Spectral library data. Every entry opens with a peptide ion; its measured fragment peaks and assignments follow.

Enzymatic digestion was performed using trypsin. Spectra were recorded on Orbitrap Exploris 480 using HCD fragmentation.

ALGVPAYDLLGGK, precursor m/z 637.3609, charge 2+
101.071	3	?
102.055	3	?
104.053	10	?
110.071	4	?
120.081	17	?
129.102	26	y1-H2O
130.086	2	y1-NH3
136.076	6	Imm-Y
143.118	3	int LG-CO
147.113	6	y1
157.133	24	a2
169.097	4	int PA
171.113	3	int LG
175.119	7	?
183.149	3	?
185.128	26	b2
187.107	3	y2-NH3
187.143	3	?
199.180	4	int LL-CO
201.123	2	?
215.139	3	?
216.098	5	?
219.116	2	?
226.120	2	?
227.176	3	int LL
228.134	3	int LGG
242.149	51	b3
246.091	2	?
249.124	2	?
261.157	3	y3
295.214	3	?
303.175	3	?
313.223	31	a4
331.127	2	?
339.204	3	?
341.219	9	b4
374.240	5	y4
447.190	3	int PAYD
467.256	10	y9++
487.324	4	y5
560.271	7	int PAYDL
561.264	3	?
572.312	3	?
618.281	5	?
619.312	2	?
645.359	2	?
673.357	5	int PAYDLL
675.302	15	?
677.336	3	?
730.364	2	?
762.334	25	?
765.413	5	y7
836.448	5	y8
845.420	4	?
859.494	3	?
861.432	6	?
862.427	7	?
864.451	2	?
918.431	7	?
932.481	2	?
933.502	100	y9
1048.564	2	?
1089.587	11	y11
1106.488	4	?
Confidence: high

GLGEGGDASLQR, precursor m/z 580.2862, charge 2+
102.055	7	Imm-E
104.053	5	?
110.071	16	?
120.081	16	?
129.102	100	?
136.076	5	?
141.066	6	?
143.118	58	a2
147.113	6	?
157.133	11	?
158.092	10	y1-NH3
159.077	15	?
171.112	25	b2
175.119	27	y1
185.092	5	?
185.128	5	?
186.087	6	?
187.071	21	?
201.124	5	?
214.053	6	?
215.139	5	?
228.134	21	b3
244.093	7	int GEG
244.165	5	?
249.090	12	?
276.169	12	?
303.177	8	y2
322.188	16	?
329.183	8	a4
357.176	7	b4
367.200	5	?
438.233	8	?
482.308	13	?
503.294	15	y4
506.283	12	?
509.272	6	?
516.286	10	?
558.329	6	?
562.239	10	?
571.290	12	p-H2O++
571.778	6	p-NH3++
574.331	18	y5
583.358	7	?
661.378	5	?
681.376	7	?
682.372	9	?
683.384	5	?
689.354	10	y6
711.416	8	?
744.440	7	?
746.384	18	y7
782.452	10	?
803.398	83	y8
810.423	5	?
811.423	12	?
812.422	13	?
873.479	5	?
881.455	18	?
882.455	50	?
883.458	67	?
911.492	18	?
932.435	12	y9
974.504	9	?
989.467	48	y10
Confidence: high